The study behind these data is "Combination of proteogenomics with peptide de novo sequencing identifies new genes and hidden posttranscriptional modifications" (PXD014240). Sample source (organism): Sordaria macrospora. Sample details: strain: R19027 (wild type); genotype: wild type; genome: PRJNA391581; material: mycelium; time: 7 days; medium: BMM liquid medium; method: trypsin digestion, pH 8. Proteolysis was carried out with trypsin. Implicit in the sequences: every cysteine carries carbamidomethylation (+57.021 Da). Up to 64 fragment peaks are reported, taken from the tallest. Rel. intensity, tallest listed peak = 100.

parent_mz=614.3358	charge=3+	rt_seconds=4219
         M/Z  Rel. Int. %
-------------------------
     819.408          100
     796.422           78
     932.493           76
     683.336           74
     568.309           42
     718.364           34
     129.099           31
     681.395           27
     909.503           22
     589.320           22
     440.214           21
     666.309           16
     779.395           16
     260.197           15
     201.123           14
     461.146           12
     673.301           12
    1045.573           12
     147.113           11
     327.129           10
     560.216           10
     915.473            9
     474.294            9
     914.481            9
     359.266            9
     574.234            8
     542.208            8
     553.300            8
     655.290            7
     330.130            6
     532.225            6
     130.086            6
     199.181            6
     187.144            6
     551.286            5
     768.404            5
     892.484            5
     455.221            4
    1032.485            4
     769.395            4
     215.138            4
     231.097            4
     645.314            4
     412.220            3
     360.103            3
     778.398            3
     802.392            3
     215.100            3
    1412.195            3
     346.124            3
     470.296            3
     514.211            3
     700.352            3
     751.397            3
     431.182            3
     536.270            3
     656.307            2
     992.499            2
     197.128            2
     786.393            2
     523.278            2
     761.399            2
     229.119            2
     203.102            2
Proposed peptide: DIKPDNLLLTEDDVLK, 99%
Mods: none; Calculated mass: 1839.9830 Da; Precursor mass error: +1.4 ppm; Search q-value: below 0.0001; From protein: Protein kinase domain-containing protein (SMACR_05352, A0A8S9A0C6); Organism: Sordaria macrospora
Assigned peaks: 147.113 is y1 | 260.197 is y2 | 359.266 is y3 | 474.294 is y4 | 589.320 is y5 | 718.364 is y6 | 819.408 is y7 | 932.493 is y8 | 1045.573 is y9 | 229.119 is b2 | 683.336 is b6 | 796.422 is b7 | 909.503 is b8 | 130.086 is y1-NH3 | 700.352 is y6-H2O | 802.392 is y7-NH3 | 914.481 is y8-H2O | 915.473 is y8-NH3 | 551.286 is b5-H2O | 666.309 is b6-NH3 | 779.395 is b7-NH3 | 892.484 is b8-NH3 | 201.123 is a2 | 187.144 is int LT-CO | 197.128 is int LT-H2O | 203.102 is int TE-CO | 215.138 is int LT | 231.097 is int TE | 327.129 is int PDN | 330.130 is int DDV | 346.124 is int TED | 360.103 is int EDD | 440.214 is int PDNL | 553.300 is int PDNLL